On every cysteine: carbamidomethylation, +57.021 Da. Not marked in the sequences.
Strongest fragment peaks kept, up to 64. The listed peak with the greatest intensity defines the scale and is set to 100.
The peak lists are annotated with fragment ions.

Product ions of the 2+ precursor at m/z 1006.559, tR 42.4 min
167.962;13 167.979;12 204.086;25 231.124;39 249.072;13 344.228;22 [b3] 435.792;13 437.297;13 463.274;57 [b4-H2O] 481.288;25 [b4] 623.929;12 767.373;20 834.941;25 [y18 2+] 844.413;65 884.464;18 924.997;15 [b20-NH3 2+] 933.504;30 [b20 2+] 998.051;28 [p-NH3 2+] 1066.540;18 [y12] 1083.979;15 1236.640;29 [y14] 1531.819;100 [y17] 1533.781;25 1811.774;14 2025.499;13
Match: SKKHPVVAVTGSSGAGTTTVK
Confidence in the match: 90%
Modifications: none
Chemical formula: C86H150N26O29
Calculated mass: 2011.1062 Da
Explained intensity: 53%
Cleavages seen: 5 of 20
Measured neutral mass: 2011.103 Da

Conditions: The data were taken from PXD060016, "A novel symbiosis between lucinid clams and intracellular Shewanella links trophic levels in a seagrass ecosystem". Sample conditions: organism: Loripes orbiculatus with symbionts (Candidatus Thiodiazotropha taylori, Shewanella sp.); material: gill tissue; setting: intertidal seagrass sediment. Proteolysis was carried out with trypsin. Fragmentation: HCD; instrument: Q Exactive HF.